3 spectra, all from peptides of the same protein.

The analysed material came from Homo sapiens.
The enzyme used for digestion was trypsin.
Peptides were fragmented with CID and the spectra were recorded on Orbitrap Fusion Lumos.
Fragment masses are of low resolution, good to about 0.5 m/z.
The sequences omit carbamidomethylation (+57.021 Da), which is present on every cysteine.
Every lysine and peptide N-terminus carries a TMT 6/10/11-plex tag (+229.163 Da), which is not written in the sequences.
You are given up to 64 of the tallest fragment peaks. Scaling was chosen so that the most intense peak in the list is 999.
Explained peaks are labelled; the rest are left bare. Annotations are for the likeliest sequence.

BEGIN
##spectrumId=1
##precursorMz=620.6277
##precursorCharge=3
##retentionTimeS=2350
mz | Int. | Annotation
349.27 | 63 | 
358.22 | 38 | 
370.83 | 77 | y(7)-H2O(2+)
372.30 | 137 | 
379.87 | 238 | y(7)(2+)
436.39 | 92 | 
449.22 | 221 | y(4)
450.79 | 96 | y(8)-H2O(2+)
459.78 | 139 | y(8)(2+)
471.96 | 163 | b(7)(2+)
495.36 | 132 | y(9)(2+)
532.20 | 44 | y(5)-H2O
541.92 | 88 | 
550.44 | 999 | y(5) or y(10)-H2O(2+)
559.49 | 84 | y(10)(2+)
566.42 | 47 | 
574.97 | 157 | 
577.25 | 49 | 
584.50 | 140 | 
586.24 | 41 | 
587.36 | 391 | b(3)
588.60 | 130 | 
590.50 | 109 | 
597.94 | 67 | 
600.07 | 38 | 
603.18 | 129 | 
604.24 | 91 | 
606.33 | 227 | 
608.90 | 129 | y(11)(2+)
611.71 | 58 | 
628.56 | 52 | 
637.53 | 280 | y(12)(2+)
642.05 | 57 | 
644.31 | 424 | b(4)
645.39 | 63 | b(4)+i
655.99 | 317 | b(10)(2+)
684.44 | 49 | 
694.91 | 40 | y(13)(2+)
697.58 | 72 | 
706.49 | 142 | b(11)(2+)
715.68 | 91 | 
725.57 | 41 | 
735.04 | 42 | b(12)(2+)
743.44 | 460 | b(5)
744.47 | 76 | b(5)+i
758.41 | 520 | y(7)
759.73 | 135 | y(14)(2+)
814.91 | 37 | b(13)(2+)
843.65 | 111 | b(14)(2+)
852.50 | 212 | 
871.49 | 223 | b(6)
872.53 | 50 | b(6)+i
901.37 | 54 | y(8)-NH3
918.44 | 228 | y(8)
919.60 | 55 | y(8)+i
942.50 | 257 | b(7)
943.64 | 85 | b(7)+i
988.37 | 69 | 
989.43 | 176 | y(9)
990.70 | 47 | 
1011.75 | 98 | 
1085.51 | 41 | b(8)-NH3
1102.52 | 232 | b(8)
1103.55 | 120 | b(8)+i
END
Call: LEDGVQACHATGCGR (confident, 99%)

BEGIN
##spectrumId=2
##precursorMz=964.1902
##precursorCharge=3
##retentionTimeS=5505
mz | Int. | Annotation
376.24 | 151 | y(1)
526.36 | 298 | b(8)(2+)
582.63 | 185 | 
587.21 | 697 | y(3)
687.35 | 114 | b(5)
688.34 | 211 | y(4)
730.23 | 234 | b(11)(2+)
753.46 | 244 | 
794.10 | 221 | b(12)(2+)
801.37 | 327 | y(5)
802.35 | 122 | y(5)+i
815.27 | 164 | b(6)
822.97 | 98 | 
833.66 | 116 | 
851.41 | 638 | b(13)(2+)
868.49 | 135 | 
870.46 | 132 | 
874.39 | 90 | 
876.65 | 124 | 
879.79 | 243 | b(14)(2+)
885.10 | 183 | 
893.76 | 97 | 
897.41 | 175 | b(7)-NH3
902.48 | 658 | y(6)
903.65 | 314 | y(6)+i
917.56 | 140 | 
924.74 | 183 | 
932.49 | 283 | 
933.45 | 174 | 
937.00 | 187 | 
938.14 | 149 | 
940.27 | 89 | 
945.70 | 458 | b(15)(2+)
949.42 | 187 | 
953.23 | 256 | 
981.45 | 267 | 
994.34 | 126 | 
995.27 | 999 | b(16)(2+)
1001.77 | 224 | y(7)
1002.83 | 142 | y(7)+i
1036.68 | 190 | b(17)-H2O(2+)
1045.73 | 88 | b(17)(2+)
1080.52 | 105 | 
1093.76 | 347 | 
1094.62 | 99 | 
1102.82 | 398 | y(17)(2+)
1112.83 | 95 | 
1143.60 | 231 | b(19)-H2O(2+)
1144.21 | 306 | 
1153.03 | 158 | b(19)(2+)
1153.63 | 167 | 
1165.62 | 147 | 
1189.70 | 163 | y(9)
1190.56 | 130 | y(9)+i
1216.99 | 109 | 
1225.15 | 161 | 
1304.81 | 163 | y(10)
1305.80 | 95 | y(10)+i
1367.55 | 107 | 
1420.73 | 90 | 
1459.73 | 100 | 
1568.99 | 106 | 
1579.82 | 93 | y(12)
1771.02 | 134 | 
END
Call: TEAVGQVHIFFQDGMVTLTPNK (confident, 99%)

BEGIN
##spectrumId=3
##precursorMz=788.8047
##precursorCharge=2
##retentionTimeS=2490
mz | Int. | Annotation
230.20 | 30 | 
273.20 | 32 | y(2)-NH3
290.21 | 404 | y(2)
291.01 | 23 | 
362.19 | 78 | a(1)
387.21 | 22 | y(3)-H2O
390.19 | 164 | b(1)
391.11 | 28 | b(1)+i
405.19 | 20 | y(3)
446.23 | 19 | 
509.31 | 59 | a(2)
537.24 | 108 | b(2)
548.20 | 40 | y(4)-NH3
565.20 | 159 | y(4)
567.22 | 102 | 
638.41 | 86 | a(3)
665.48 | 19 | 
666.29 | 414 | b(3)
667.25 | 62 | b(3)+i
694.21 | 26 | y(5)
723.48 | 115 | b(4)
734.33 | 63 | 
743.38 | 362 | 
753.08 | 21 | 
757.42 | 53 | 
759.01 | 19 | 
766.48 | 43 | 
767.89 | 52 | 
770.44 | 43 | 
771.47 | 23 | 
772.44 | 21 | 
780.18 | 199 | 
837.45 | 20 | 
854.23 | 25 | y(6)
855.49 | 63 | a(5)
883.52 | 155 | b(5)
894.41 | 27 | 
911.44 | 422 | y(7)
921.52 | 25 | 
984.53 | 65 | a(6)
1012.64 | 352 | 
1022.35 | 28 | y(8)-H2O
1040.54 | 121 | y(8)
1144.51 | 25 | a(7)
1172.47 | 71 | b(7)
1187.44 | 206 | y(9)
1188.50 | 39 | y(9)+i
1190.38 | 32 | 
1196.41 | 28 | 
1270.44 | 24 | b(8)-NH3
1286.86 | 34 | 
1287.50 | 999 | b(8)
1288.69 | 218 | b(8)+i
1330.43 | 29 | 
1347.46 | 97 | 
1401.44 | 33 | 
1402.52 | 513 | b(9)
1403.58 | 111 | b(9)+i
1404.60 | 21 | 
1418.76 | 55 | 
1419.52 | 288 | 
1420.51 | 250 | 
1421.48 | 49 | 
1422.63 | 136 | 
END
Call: CFEGCECDDR (confident, 99%)

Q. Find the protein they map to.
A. IgGFc-binding protein (FCGBP, Q9Y6R7).